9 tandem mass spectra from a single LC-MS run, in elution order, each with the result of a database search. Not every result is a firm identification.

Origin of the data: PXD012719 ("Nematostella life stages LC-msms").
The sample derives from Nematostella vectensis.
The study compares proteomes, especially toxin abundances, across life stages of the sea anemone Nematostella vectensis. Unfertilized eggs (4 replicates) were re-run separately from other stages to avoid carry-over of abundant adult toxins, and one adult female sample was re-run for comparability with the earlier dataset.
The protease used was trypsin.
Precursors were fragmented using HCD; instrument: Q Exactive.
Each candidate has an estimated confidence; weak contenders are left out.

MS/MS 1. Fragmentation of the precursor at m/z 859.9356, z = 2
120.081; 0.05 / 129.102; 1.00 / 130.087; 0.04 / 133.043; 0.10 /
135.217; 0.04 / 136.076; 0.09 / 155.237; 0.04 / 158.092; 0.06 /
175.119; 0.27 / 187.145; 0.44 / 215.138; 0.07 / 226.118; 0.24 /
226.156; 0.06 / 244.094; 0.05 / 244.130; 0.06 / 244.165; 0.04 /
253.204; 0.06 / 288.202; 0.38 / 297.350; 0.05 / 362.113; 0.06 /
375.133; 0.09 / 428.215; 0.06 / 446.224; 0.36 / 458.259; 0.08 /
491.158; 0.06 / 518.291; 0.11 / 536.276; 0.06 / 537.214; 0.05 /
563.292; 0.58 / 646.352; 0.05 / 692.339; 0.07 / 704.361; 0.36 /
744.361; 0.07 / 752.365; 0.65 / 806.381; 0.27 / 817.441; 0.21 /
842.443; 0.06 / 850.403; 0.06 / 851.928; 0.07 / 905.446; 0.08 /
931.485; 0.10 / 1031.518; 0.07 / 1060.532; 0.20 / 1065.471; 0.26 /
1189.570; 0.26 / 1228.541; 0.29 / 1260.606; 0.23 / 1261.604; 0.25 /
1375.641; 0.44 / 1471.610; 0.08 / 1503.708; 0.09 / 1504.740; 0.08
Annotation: 175.12 [y1], 288.20 [y2], 518.29 [y4], 704.36 [y6], 817.44 [y7], 931.49 [y8], 1060.53 [y9], 1189.57 [y10], 1260.61 [y11], 1375.64 [y12], 1503.71 [y13], 752.37 [y13²⁺], 215.14 [b2], 458.26 [b4], 536.28 [b10²⁺], 158.09 [y1-NH3], 187.15 [a2], 244.09 [internal EN], 244.13 [internal KD], 1261.60 [y11 isotope]
Ranking: {"TLKDAEENLGETEIR at M+1": "almost certain, 99%"}
Modifications: none | Monoisotopic mass: 1716.8530 Da | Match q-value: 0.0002 | Taxon: Nematostella vectensis | Observed mass: 1717.857 Da (M+1 peak) | Residues whose order the peaks leave open: T1-L2, T12-E13

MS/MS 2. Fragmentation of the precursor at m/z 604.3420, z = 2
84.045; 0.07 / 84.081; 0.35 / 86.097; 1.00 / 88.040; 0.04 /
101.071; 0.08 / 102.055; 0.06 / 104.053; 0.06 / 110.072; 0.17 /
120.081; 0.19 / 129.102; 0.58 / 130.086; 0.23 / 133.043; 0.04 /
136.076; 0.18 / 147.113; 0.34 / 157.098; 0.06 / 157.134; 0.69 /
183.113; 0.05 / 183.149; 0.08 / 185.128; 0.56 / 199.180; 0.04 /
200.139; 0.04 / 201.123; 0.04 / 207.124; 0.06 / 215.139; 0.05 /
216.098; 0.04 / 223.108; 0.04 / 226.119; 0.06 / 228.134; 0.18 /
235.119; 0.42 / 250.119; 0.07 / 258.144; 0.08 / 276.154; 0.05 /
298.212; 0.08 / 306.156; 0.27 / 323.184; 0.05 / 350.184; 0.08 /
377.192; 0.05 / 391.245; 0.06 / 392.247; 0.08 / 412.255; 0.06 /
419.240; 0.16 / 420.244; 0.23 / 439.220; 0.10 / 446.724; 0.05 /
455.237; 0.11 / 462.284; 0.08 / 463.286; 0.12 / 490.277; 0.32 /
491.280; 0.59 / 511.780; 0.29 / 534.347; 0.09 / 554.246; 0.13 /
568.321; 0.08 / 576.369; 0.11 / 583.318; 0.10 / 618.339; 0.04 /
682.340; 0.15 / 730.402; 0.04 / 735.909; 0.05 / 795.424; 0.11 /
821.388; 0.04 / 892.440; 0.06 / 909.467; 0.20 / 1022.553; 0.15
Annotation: 147.11 [y1], 276.15 [y2], 439.22 [y3], 554.25 [y4], 682.34 [y5], 795.42 [y6], 909.47 [y7], 455.24 [y7²⁺], 1022.55 [y8], 511.78 [y8²⁺], 568.32 [y9²⁺], 185.13 [b2], 298.21 [b3], 412.26 [b4], 129.10 [y1-H2O], 130.09 [y1-NH3], 258.14 [y2-H2O], 892.44 [y7-NH3], 446.72 [y7-NH3²⁺], 157.13 [a2], 200.14 [internal LN-CO], 228.13 [internal LN], 84.05 [E-H2O immonium], 84.08 [K-NH3 immonium], 86.10 [L/I immonium], 88.04 [D immonium], 102.06 [E immonium], 136.08 [Y immonium]
Ranking: {"ALLNLKDYEK at M+1": "almost certain, 99%"}
Modifications: none | Monoisotopic mass: 1205.6656 Da | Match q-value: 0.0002 | Taxon: Nematostella vectensis | Observed mass: 1206.669 Da (M+1 peak) | Residues whose order the peaks leave open: none

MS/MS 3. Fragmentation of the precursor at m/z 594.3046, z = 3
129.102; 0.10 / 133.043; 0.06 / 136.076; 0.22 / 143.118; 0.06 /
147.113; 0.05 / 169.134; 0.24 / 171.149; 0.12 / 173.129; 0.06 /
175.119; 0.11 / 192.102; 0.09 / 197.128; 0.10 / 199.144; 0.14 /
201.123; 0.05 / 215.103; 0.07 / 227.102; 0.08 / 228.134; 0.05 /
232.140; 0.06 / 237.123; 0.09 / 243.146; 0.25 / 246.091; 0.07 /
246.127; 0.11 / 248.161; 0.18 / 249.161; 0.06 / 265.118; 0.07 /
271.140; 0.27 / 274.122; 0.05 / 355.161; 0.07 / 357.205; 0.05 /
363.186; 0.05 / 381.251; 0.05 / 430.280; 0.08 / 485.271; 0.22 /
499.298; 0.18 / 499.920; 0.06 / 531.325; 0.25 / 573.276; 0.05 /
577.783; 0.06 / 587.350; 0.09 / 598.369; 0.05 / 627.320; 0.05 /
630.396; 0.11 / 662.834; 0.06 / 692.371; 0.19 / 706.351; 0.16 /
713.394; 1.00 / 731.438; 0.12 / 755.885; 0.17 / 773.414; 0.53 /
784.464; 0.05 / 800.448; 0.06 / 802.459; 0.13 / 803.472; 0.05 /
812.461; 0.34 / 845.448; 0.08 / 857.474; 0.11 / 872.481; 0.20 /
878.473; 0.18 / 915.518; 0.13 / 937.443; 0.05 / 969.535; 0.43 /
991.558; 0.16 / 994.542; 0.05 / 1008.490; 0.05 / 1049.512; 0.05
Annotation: 147.11 [y1], 248.16 [y2], 363.19 [y3], 800.45 [y8], 857.47 [y9], 994.54 [y10], 577.78 [y11²⁺], 627.32 [y12²⁺], 662.83 [y13²⁺], 706.35 [y14²⁺], 755.89 [y15²⁺], 271.14 [b3], 129.10 [y1-H2O], 243.15 [a3], 133.04 [C(cam) immonium]
Ranking: {"[+43.0058]-GGIVSAVC[+57.0215]HGPAGIVDTK": "about even, 60%", "other": "about even, 40%"}
Observed mass: 1779.892 Da

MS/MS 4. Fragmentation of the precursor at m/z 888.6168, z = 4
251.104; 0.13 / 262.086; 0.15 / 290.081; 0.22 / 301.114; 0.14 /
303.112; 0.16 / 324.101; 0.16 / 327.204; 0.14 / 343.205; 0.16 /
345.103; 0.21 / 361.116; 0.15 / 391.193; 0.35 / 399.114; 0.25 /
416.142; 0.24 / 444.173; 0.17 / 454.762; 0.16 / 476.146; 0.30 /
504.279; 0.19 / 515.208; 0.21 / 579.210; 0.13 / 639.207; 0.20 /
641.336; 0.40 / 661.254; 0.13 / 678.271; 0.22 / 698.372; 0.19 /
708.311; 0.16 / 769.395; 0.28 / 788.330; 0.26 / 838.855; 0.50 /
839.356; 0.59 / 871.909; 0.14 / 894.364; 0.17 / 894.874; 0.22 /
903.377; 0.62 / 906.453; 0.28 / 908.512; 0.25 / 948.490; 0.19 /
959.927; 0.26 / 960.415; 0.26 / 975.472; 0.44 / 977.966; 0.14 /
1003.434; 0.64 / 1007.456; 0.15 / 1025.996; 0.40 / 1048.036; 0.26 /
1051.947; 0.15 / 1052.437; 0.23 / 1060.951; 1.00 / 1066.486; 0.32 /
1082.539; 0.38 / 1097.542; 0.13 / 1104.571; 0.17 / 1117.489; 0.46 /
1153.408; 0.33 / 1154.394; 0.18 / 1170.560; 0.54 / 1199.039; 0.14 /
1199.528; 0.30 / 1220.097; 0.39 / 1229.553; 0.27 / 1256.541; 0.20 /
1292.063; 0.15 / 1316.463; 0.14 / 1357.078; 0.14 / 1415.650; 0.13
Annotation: 391.19 [y3], 504.28 [y4], 641.34 [y5], 769.40 [y6], 906.45 [y7], 1066.49 [y8], 1229.55 [y9], 708.31 [y10²⁺], 788.33 [y11²⁺], 838.86 [y12²⁺], 903.38 [y13²⁺], 959.93 [y14²⁺], 1003.43 [y15²⁺], 1060.95 [y16²⁺], 1117.49 [y17²⁺], 1199.04 [y18²⁺], 1256.54 [y19²⁺], 1292.06 [y20²⁺], 444.17 [b4], 515.21 [b5], 678.27 [b6], 1153.41 [b10], 1316.46 [b11], 894.36 [y13-H2O²⁺], 894.87 [y13-NH3²⁺], 1051.95 [y16-H2O²⁺], 1052.44 [y16-NH3²⁺], 661.25 [b6-NH3], 262.09 [internal TC[+57.0215]], 290.08 [internal C[+57.0215]E], 301.11 [internal NDA], 324.10 [internal YC[+57.0215]], 345.10 [internal DND], 361.12 [internal C[+57.0215]EA], 416.14 [internal DNDA], 476.15 [internal C[+57.0215]EAD], 839.36 [y12²⁺ isotope]
Ranking: {"VDNDAYC[+57.0215]EADYLDSLETC[+57.0215]WYC[+57.0215]HQHITDR at M+2": "almost certain, 99%"}
Modifications: carbamidomethylation on C7, carbamidomethylation on C18 and carbamidomethylation on C21 | Monoisotopic mass: 3548.4344 Da | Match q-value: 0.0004 | Taxon: Nematostella vectensis | Observed mass: 3550.438 Da (M+2 peak) | Residues whose order the peaks leave open: V1-D4, C7-E8, T26-R28

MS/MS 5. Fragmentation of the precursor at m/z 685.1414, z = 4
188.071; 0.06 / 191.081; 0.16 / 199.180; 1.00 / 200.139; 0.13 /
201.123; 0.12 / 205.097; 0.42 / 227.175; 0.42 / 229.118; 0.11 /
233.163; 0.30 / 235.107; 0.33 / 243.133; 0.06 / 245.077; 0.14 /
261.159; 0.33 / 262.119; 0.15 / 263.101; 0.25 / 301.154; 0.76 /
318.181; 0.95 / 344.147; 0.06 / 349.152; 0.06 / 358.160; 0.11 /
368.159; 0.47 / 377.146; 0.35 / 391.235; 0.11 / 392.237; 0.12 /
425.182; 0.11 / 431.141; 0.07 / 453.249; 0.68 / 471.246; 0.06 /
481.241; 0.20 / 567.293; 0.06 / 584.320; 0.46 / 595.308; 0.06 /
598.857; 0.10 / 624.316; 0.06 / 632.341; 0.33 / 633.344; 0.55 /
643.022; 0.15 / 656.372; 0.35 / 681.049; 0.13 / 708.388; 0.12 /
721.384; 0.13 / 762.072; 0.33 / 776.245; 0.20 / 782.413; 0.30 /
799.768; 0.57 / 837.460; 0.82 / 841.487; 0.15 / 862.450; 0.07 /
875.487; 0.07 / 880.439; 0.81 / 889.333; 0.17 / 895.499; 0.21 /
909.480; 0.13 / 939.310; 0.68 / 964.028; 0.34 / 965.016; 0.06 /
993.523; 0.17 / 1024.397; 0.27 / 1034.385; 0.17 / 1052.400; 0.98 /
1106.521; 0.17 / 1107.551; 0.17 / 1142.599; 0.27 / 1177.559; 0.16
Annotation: 598.86 [y11²⁺], 656.37 [y12²⁺], 782.41 [y14²⁺], 895.50 [y16²⁺], 964.03 [y17²⁺], 643.02 [y17³⁺], 1142.60 [y20²⁺], 762.07 [y20³⁺], 799.77 [y21³⁺], 837.46 [y22³⁺], 227.18 [b2], 199.18 [a2], 358.16 [internal IDE], 471.25 [internal IIDE]
Ranking: {"LIIIDEIHLLHDDRGPVLESLVAR at M+1": "highly likely, 85%", "other": "less likely, 15%"}
Modifications: none | Monoisotopic mass: 2735.5334 Da | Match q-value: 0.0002 | Taxon: Nematostella vectensis | Observed mass: 2736.536 Da (M+1 peak) | Residues whose order the peaks leave open: D5-I7, H11-D12, R14-R24

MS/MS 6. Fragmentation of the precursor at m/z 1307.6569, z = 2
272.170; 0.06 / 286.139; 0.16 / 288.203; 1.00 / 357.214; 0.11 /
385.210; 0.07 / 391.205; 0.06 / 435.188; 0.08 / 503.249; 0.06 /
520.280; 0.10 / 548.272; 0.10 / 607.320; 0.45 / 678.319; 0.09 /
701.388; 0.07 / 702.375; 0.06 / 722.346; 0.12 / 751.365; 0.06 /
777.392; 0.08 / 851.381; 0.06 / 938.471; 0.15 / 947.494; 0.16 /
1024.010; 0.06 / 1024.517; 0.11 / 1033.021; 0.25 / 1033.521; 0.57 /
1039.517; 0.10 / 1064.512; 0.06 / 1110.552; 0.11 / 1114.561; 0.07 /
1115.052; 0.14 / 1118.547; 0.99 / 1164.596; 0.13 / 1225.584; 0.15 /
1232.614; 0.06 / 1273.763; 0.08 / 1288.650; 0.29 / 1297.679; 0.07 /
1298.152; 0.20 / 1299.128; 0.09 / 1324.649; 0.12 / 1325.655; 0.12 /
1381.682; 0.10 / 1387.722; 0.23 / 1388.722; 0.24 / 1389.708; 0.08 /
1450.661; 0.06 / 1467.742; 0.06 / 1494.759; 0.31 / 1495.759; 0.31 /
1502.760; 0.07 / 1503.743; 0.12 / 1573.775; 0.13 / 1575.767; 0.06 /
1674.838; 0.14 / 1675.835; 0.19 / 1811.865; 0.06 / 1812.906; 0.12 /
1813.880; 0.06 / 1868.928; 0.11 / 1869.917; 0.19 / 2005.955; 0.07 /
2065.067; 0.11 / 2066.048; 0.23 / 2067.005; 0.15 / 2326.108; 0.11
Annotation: 288.20 [y2], 607.32 [y5], 722.35 [y6], 851.38 [y7], 1118.55 [y10], 1288.65 [y12], 1387.72 [y13], 1502.76 [y14], 1573.78 [y15], 1674.84 [y16], 1811.87 [y17], 1868.93 [y18], 2065.07 [y20], 1033.02 [y20²⁺], 1114.56 [y21²⁺], 286.14 [b3], 385.21 [b4], 548.27 [b5], 938.47 [b9], 1039.52 [b10], 1110.55 [b11], 1225.58 [b12], 1324.65 [b13], 1381.68 [b14], 1494.76 [b15], 2005.96 [b20], 1024.01 [y20-H2O²⁺], 1024.52 [y20-NH3²⁺], 357.21 [a4], 520.28 [a5], 1298.15 [prec-NH3²⁺], 435.19 [internal GDVY], 1033.52 [y20²⁺ isotope], 1325.66 [b13 isotope], 1388.72 [y13 isotope], 1495.76 [b15 isotope], 1675.84 [y16 isotope], 1869.92 [y18 isotope]
Ranking: {"IGDVYPVGHTADVGIPGLEDFGDLR at M+2": "almost certain, 99%"}
Modifications: none | Monoisotopic mass: 2611.2918 Da | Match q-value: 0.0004 | Taxon: Nematostella vectensis | Observed mass: 2613.299 Da (M+2 peak) | Residues whose order the peaks leave open: I1-D3, P6-V7, P16-L18, F21-D23, L24-R25

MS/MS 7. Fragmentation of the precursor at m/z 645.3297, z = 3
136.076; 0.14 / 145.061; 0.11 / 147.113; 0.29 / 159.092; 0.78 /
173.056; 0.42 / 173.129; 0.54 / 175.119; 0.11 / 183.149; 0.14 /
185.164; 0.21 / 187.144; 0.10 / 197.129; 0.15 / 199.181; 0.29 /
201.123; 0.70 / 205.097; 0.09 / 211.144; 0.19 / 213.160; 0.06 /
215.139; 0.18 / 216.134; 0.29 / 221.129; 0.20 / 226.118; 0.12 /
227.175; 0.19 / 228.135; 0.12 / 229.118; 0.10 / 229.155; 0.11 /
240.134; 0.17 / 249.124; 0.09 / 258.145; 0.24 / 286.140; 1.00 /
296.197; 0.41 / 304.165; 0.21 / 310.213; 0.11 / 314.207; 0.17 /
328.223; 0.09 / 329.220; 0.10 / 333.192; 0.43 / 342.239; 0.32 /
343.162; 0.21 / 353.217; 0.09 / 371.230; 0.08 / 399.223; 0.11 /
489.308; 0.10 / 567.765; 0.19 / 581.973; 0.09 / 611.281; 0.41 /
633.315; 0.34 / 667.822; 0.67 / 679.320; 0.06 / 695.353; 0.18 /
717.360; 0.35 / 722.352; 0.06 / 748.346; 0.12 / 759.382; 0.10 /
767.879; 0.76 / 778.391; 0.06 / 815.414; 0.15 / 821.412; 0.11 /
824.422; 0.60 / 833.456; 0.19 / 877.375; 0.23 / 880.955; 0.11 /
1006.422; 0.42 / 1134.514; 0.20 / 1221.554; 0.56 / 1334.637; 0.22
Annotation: 147.11 [y1], 333.19 [y2], 633.32 [y4], 748.35 [y5], 1006.42 [y7], 1134.51 [y8], 567.77 [y8²⁺], 1221.55 [y9], 611.28 [y9²⁺], 1334.64 [y10], 667.82 [y10²⁺], 717.36 [y11²⁺], 767.88 [y12²⁺], 824.42 [y13²⁺], 173.06 [b2], 286.14 [b3], 399.22 [b4], 815.41 [y13-H2O²⁺], 145.06 [a2], 258.15 [a3], 371.23 [a4], 173.13 [internal TV-CO], 185.16 [internal VI-CO], 187.14 [internal LT-CO], 197.13 [internal LT-H2O], 199.18 [internal IL-CO], 201.12 [internal TV], 213.16 [internal VI], 215.14 [internal LT], 216.13 [internal SK], 227.18 [internal IL], 229.12 [internal DI], 296.20 [internal LTV-H2O], 310.21 [internal ILT-H2O], 314.21 [internal LTV], 328.22 [internal ILT], 329.22 [internal ISK], 159.09 [W immonium]
Ranking: {"GDILTVISKEEDNWWK at M+1": "almost certain, 99%"}
Modifications: none | Monoisotopic mass: 1931.9629 Da | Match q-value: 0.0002 | Taxon: Nematostella vectensis | Observed mass: 1932.967 Da (M+1 peak) | Residues whose order the peaks leave open: G1-D2, N13-W14

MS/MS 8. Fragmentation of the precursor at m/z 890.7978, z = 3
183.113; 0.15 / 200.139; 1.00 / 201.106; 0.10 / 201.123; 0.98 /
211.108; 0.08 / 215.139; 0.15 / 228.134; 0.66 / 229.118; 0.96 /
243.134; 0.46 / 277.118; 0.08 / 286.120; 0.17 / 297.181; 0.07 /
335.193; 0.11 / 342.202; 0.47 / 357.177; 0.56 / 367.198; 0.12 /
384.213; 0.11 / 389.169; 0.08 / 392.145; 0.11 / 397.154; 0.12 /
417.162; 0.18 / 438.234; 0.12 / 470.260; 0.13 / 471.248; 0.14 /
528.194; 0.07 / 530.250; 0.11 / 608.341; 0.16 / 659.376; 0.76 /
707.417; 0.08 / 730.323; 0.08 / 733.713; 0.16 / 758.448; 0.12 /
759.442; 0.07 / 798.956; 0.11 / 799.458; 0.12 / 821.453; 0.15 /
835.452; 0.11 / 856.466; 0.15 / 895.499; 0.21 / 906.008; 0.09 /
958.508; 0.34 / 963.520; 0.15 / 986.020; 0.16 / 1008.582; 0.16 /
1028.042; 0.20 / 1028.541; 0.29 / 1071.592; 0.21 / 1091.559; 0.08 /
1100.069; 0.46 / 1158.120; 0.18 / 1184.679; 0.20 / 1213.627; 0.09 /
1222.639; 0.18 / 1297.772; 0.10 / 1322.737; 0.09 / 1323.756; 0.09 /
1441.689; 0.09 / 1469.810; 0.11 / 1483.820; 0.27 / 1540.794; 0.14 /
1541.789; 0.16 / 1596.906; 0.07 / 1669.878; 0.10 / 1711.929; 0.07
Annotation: 335.19 [y3], 659.38 [y6], 758.45 [y7], 895.50 [y8], 1008.58 [y9], 1322.74 [y12], 1469.81 [y13], 1669.88 [y15], 835.45 [y15²⁺], 986.02 [y18²⁺], 1100.07 [y20²⁺], 229.12 [b2], 342.20 [b3], 471.25 [b4], 1091.56 [y20-NH3²⁺], 211.11 [b2-H2O], 201.12 [a2], 286.12 [internal PMG], 417.16 [internal PMGM], 530.25 [internal PMGMI]
Ranking: {"DILEPMGMIEAFNTVIHVPNLSTK at M+1": "almost certain, 99%"}
Modifications: none | Monoisotopic mass: 2668.3604 Da | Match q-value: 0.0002 | Taxon: Nematostella vectensis | Observed mass: 2669.372 Da (M+1 peak) | Residues whose order the peaks leave open: D1-I2, P5-M6, G7-I9, E10-A11, N13-V15, P19-L21, S22-K24

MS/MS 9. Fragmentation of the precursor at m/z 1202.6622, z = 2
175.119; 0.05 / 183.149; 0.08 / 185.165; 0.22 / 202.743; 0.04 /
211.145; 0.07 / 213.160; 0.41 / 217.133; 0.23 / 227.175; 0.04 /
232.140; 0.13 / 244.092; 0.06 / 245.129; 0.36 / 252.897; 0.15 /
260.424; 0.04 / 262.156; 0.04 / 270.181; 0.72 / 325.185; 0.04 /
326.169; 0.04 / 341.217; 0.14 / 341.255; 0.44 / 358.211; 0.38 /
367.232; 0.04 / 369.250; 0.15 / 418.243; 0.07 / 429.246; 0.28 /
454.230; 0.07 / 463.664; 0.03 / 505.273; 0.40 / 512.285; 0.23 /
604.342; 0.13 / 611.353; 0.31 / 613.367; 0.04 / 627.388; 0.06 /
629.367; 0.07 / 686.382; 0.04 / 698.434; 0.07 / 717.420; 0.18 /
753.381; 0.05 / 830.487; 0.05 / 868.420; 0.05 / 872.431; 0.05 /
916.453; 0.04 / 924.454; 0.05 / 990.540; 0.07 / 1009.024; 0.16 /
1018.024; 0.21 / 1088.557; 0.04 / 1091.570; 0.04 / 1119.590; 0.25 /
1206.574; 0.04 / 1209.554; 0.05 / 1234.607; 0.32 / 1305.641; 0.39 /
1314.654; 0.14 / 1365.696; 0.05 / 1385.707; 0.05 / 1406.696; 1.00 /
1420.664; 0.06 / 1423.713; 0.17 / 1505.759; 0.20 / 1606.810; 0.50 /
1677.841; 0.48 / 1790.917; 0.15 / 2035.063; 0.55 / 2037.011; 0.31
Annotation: 175.12 [y1], 232.14 [y2], 418.24 [y4], 505.27 [y5], 604.34 [y6], 717.42 [y7], 990.54 [y9], 1119.59 [y10], 1234.61 [y11], 1305.64 [y12], 1406.70 [y13], 1505.76 [y14], 753.38 [y14²⁺], 1606.81 [y15], 1677.84 [y16], 1790.92 [y17], 2035.06 [y19], 1018.02 [y19²⁺], 213.16 [b2], 270.18 [b3], 369.25 [b4], 613.37 [b6], 1009.02 [y19-H2O²⁺], 185.17 [a2], 341.26 [a4], 217.13 [internal PF-CO], 227.18 [internal IL], 245.13 [internal PF], 358.21 [internal PFL], 367.23 [internal LGVP], 429.25 [internal PFLA], 629.37 [internal PFLATV]
Ranking: {"VLGVPFLATVTADEC[+57.0215]ILVSSVGR at M+1": "highly likely, 90%"}
Modifications: carbamidomethylation on C15 | Monoisotopic mass: 2402.2879 Da | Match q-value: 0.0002 | Taxon: Nematostella vectensis | Observed mass: 2403.310 Da (M+1 peak) | Residues whose order the peaks leave open: V1-L2, P5-F6, C15-I16, S20-V21